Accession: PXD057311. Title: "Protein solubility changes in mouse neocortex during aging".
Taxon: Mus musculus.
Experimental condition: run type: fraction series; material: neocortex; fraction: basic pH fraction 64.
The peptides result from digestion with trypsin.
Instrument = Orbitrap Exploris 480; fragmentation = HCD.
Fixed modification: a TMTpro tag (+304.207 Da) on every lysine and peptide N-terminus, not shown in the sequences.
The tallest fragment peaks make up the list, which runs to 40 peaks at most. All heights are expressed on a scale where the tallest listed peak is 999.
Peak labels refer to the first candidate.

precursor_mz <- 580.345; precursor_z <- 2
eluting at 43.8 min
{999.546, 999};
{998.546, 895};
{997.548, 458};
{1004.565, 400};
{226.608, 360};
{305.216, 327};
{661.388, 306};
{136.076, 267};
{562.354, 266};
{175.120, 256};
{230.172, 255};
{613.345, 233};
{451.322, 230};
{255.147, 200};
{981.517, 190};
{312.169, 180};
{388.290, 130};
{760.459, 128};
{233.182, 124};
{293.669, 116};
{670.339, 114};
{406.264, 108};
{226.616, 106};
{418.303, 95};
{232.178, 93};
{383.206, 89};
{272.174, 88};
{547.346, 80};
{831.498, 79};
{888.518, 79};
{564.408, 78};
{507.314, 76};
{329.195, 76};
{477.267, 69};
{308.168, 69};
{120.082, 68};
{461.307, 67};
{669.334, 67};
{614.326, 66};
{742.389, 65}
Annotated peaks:
y1 +R	175.12
y2 +P	272.17
y3 +G	329.20
y6 +NVA	613.35
y7 +E	742.39
b1 +L	418.30
b2 +E	547.35
b3 +N	661.39
b4 +V	760.46
b5 +A	831.50
b6 +G	888.52
y2-NH3	255.15
y3-NH3	312.17
y4-NH3	383.21
whole tag	305.22
Best hit: LENVAGPR (very strong)
Molecular formula: C44[13C]7H87N13[15N]2O15; Explained intensity: 29%; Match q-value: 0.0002; Protein: Bromo adjacent homology domain-containing 1 protein (Bahd1, Q497V6); Protein positions: 77-84; Protein's organism: Mus musculus; Measured neutral mass: 1158.675 Da; Stretches of unproven order: none